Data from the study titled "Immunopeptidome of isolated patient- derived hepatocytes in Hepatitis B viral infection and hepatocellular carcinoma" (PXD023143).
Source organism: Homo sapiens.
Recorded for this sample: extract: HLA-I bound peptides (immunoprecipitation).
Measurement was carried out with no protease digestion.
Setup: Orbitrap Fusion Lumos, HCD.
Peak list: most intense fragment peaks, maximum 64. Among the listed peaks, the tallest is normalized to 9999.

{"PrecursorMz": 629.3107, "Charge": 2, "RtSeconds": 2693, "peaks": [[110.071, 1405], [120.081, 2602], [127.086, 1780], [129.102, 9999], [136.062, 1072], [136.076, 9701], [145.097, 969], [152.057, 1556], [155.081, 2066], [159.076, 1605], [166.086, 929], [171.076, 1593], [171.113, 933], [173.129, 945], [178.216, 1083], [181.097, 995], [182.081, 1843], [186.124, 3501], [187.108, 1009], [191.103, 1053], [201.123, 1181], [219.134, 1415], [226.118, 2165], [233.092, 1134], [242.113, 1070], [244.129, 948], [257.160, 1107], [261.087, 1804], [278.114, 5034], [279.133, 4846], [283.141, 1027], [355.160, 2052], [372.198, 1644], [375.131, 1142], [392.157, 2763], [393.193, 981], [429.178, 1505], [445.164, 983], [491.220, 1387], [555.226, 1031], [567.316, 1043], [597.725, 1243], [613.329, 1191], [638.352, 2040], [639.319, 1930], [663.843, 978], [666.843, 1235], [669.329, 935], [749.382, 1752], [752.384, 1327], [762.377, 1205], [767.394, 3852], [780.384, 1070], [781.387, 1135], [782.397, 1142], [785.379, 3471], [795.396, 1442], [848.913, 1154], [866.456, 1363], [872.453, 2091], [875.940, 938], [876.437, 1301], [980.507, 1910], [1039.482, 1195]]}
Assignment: YNNVEAGKYTV (confidence 99%)
Modified residues: none | Precursor error: +2.5 ppm | Bond coverage: 6 of 10 | Protein match: Hydroxymethylglutaryl-CoA synthase, mitochondrial (HMGCS2, P54868) | Position in protein: 76-86 | Protein's organism: Homo sapiens | Neutral mass: 1256.607 Da
Interpreted peaks: 136.08 [immonium Y], 201.12 [y_2-H2O], 219.13 [y_2], 257.16 [int. AGK], 261.09 [b_2-NH3], 278.11 [b_2], 375.13 [b_3-NH3], 392.16 [b_3], 491.22 [b_4], 567.32 [y_5], 638.35 [y_6], 749.38 [y_7-H2O], 767.39 [y_7], 866.46 [y_8], 980.51 [y_9], 1039.48 [b_9]